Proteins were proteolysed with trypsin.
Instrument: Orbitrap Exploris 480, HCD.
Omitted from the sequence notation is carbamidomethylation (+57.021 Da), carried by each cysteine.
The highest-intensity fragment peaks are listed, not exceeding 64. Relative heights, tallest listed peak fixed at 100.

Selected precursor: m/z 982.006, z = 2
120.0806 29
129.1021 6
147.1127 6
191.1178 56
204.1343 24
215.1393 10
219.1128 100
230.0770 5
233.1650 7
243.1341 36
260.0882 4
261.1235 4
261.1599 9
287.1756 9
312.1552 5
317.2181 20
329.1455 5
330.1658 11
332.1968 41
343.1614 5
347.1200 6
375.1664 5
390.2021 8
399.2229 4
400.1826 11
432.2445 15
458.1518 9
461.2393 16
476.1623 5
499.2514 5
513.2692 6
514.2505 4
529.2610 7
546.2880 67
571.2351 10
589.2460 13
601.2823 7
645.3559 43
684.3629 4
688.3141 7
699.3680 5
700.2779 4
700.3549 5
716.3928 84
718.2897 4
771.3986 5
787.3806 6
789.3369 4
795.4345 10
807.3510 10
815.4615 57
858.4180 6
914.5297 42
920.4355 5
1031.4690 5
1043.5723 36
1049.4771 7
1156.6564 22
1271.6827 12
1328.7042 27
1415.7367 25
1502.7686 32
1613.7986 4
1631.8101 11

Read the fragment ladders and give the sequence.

The precursor ion (m/z 982.006, charge 2+) has a neutral mass of 1961.997 Da.

Beginning at water plus a proton (19.018), read the y ions from the C-terminus:
y1 147.1127: +128.0949 = K
y2 204.1343: +57.0216 = G
y3 317.2181: +113.0838 = L/I
y4 432.2445: +115.0264 = D
y5 546.2880: +114.0435 = N
y6 645.3559: +99.0679 = V
y7 716.3928: +71.0369 = A
y8 815.4615: +99.0687 = V
y9 914.5297: +99.0682 = V
y10 1043.5723: +129.0426 = E
y11 1156.6564: +113.0841 = L/I
y12 1271.6827: +115.0263 = D
y13 1328.7042: +57.0215 = G
y14 1415.7367: +87.0325 = S
y15 1502.7686: +87.0319 = S
y16 1631.8101: +129.0415 = E
The whole peptide (MH+) lies 331.19 above the last y ion, matching unidentified residues

b-ion series, N-terminus onward, starting at 1.007 (a proton):
b2 219.1128: +218.1055 = perhaps A + F (order unknown)
b3 332.1968: +113.0840 = L/I
b4 461.2393: +129.0425 = E
b ion 807.3510: +346.1117 = perhaps C(+57.02) + W (order unknown)
b ion 920.4355: +113.0845 = L/I
b ion 1049.4771: +129.0416 = E

From these steps alone: (218.1055 Da)LESSGDLEVVAVNDLGK. Each L may be isoleucine.

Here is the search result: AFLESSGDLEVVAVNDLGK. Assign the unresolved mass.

Gap 218.1055 -> AF (218.106)
Calculated mass 1961.995 Da; observed 1961.997 Da.

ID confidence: almost certain, 99%
Peak labels: immonium F at 120.0806 | y1-H2O at 129.1021 | y1 at 147.1127 | a2 at 191.1178 | y2 at 204.1343 | int. LE-CO at 215.1393 | b2 at 219.1128 | int. ND at 230.0770 | int. FL-CO at 233.1650 | int. LE at 243.1341 | int. SGD at 260.0882 | int. FL at 261.1599 | int. LES-H2O at 312.1552 | y3 at 317.2181 | int. VND at 329.1455 | int. LES at 330.1658 | b3 at 332.1968 | int. NDL at 343.1614 | int. SSGD at 347.1200 | int. FLE at 390.2021 | int. EVVA at 399.2229 | int. AVND at 400.1826 | y4 at 432.2445 | b4 at 461.2393 | y5-NH3 at 529.2610 | y5 at 546.2880 | y6 at 645.3559 | y7-NH3 at 699.3680 | y7 at 716.3928 | b8-H2O at 789.3369 | b8 at 807.3510 | y8 at 815.4615 | y9 at 914.5297 | b9 at 920.4355 | b10-H2O at 1031.4690 | y10 at 1043.5723 | b10 at 1049.4771 | y11 at 1156.6564 | y12 at 1271.6827 | y13 at 1328.7042 | y14 at 1415.7367 | y15 at 1502.7686 | y16-H2O at 1613.7986 | y16 at 1631.8101